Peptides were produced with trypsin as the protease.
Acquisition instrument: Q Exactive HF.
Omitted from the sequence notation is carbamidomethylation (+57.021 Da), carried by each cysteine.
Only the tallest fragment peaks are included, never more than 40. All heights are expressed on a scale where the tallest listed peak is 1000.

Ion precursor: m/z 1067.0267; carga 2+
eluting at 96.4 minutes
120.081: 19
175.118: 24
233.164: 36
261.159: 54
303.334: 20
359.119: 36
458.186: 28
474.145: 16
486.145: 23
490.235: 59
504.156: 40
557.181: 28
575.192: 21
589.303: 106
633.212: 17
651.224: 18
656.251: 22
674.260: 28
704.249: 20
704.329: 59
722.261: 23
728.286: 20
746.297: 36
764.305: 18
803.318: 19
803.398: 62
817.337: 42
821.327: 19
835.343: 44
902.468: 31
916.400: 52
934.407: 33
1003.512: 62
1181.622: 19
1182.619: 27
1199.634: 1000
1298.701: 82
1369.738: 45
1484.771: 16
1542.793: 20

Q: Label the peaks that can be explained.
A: 175.12 [y1 +R]; 490.24 [y4 +SNN]; 589.30 [y5 +V]; 704.33 [y6 +D]; 803.40 [y7 +V]; 902.47 [y8 +V]; 1003.51 [y9 +T]; 1199.63 [y11 +PV]; 1298.70 [y12 +V]; 1369.74 [y13 +A]; 1484.77 [y14 +D]; 261.16 [b2 +LF]; 764.31 [b7]; 835.34 [b8 +A]; 934.41 [b9 +V]; 1181.62 [y11-H2O]; 746.30 [b7-H2O]; 817.34 [b8-H2O]; 916.40 [b9-H2O]; 233.16 [a2]; 359.12 [int(DGDA)]; 120.08 [imm F]; 1182.62 [y11-H2O M+1]

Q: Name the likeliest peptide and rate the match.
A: LFTDDGDAVPVTVVDVSNNR (99%)

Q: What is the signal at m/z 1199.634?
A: At m/z 1199.634: y11, corresponding to the last 11 residues (PVTVVDVSNNR), charge 1+.